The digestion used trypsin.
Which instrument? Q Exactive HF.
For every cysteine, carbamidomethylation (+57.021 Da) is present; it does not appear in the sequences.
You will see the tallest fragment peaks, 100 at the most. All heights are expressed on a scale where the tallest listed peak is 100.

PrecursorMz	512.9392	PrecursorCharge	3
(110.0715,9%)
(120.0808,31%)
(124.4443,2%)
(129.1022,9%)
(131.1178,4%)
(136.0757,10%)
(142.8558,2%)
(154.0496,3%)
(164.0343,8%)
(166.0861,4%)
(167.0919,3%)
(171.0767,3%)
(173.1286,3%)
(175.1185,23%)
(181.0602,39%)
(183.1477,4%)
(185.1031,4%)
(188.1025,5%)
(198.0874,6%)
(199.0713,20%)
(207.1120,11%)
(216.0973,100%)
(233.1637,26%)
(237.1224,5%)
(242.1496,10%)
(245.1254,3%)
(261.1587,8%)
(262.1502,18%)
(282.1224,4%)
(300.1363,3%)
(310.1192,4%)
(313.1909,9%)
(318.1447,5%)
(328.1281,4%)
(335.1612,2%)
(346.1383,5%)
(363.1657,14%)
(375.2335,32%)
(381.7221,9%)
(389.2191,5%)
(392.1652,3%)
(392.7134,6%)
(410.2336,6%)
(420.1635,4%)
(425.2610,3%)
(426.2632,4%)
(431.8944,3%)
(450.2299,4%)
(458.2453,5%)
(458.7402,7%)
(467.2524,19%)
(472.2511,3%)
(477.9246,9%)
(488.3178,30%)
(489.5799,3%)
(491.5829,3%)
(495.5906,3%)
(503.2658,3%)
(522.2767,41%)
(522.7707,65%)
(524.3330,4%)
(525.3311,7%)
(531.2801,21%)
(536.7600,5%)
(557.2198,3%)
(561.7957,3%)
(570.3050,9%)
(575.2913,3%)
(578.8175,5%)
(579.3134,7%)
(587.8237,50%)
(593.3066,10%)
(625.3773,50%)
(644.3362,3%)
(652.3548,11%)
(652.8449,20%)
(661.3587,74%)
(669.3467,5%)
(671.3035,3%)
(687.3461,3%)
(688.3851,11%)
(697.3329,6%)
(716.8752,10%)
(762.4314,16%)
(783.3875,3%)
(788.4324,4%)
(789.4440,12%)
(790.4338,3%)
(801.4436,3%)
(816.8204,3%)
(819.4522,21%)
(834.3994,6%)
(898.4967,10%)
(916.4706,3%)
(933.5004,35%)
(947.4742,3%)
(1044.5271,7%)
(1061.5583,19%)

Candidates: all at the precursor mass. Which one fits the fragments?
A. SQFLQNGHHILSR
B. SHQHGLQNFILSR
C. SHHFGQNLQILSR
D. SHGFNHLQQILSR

A
Matches among the b and y ions: 18 for A, 4 for B, 4 for C and 5 for D.

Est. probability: 0.99
Assigned peaks:
216.0973: b2
661.3587: y11++
522.7707: y9-NH3++
625.3773: y5
587.8237: y10++
522.2767: y9-H2O++
933.5004: y8
375.2335: y3
120.0808: Imm-F
488.3178: y4
233.1637: internal-FL-CO
175.1185: y1
531.2801: y9++
819.4522: y7
652.8449: y11-NH3++
199.0713: b2-NH3
467.2524: y8++
1061.5583: y9
262.1502: y2
762.4314: y6
363.1657: b3
652.3548: y11-H2O++
716.8752: y12-NH3++
242.1496: internal-LQ
313.1909: y5++
110.0715: Imm-H
381.7221: y6++
261.1587: internal-FL
1044.5271: y9-NH3
579.3134: y10-NH3++
458.7402: y8-NH3++
198.0874: b2-H2O
410.2336: y7++
578.8175: y10-H2O++
346.1383: b3-NH3
389.2191: internal-QFL
188.1025: a2
801.4436: y7-H2O
916.4706: y8-NH3
245.1254: y2-NH3